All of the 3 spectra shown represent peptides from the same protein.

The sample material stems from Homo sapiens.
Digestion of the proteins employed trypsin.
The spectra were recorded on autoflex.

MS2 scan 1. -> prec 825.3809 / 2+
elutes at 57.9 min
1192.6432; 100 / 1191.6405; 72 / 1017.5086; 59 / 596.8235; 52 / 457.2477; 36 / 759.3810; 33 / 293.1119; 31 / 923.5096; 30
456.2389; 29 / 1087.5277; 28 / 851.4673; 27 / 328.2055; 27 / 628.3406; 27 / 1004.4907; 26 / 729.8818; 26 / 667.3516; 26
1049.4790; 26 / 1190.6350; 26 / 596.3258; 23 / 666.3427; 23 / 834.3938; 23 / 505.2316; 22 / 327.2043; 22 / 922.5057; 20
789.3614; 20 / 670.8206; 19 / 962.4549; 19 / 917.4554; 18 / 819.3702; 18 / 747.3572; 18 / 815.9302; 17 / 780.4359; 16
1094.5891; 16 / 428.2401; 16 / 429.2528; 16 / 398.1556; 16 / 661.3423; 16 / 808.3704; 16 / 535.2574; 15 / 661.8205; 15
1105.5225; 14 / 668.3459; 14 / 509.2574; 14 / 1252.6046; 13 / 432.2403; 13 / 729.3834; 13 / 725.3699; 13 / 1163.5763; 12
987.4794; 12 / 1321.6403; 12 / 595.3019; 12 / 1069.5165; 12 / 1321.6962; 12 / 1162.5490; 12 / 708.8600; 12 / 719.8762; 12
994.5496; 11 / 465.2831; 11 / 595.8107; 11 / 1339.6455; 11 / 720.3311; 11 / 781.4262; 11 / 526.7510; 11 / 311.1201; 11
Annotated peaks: y2-H2O 293.1119, y2 311.1201, y3 398.1556, b4 465.2831, b5 628.3406, b6 759.3810, b8 917.4554, b9 1004.4907, b10-H2O 1087.5277, b10 1105.5225, b11 1252.6046, b12-H2O 1321.6403, b12 1339.6455
Matches:
#1 TILHYMGTSTFSEY [99%]

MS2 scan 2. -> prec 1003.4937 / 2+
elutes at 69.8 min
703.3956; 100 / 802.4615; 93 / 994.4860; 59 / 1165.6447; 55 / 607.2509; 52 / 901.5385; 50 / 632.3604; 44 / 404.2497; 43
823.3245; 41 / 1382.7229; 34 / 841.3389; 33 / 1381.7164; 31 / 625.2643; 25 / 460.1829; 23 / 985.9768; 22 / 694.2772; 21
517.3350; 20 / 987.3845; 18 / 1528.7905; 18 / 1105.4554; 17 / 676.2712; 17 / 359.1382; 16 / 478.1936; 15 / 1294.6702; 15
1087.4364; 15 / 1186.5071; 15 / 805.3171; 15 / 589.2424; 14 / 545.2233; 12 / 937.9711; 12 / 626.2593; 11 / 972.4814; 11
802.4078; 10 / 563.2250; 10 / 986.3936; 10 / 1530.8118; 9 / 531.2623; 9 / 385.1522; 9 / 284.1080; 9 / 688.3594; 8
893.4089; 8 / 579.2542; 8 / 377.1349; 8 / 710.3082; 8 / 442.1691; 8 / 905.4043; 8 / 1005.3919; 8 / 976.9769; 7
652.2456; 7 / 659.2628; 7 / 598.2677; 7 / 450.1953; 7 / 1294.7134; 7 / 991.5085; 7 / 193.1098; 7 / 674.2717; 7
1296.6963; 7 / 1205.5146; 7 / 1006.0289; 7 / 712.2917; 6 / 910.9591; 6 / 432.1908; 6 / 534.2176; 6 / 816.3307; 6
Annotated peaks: b4-H2O 359.1382, y4 404.2497, b5-H2O 460.1829, b5 478.1936, y5 517.3350, b6-H2O 607.2509, b6 625.2643, y6 632.3604, b7-H2O 694.2772, y7 703.3956, b7 712.2917, y8 802.4615, b8-H2O 823.3245, b8 841.3389, y9 901.5385, y18(2+) 937.9711, b9-H2O 986.3936, precursor-H2O(2+) 994.4860, b10-H2O 1087.4364, b10 1105.4554, y11 1165.6447, b11-H2O 1186.5071, y12 1294.6702, y13 1381.7164, y13+i 1382.7229, y14 1528.7905
Matches:
#1 MGTSTFSEYTVVADISVAK [99%]

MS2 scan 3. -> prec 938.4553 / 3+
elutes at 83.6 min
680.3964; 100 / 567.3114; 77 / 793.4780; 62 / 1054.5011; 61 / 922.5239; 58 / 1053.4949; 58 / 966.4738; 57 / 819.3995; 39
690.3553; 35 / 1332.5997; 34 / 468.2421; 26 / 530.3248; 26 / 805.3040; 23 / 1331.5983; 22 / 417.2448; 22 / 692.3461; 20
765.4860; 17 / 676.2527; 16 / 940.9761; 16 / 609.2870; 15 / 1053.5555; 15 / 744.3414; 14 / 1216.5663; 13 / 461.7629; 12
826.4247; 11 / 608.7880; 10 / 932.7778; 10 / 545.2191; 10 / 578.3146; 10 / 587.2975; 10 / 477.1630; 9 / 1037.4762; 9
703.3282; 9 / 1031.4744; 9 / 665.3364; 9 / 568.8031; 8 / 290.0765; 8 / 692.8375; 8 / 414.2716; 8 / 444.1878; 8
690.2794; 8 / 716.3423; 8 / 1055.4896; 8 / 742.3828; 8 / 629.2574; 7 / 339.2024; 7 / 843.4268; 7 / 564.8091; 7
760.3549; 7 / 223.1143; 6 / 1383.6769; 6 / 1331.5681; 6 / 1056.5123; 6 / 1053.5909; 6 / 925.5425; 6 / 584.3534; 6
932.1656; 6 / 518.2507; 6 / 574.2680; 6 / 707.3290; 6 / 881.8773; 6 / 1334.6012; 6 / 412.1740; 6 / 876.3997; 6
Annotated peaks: b3 339.2024, y4 417.2448, b4 468.2421, internal EMTD 477.1630, y9-H2O(2+) 518.2507, y5 530.3248, b5 567.3114, y10(2+) 608.7880, y10(2+)+i 609.2870, b6 680.3964, y6 690.3553, y12-NH3(2+) 707.3290, y13(2+) 744.3414, a7 765.4860, b7 793.4780, y7 819.3995, b8 922.5239, precursor-NH3(3+) 932.7778, y8 966.4738, y9 1053.4949, b9 1053.5555, y9+i 1054.5011, y10 1216.5663, y11 1331.5983, y11+i 1332.5997, b13 1383.6769
Matches:
#1 PIQEVLIEMTDGGVDYSFEC[+57.0215]IGNVK [99%]

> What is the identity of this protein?
Alcohol dehydrogenase class-3 (ADH5, P11766).

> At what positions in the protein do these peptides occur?
TILHYMGTSTFSEY (136-149), MGTSTFSEYTVVADISVAK (141-159), PIQEVLIEMTDGGVDYSFECIGNVK (249-273).

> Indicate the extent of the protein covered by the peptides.
Of the 374 residues in the protein, the peptides cover 49, or 13%.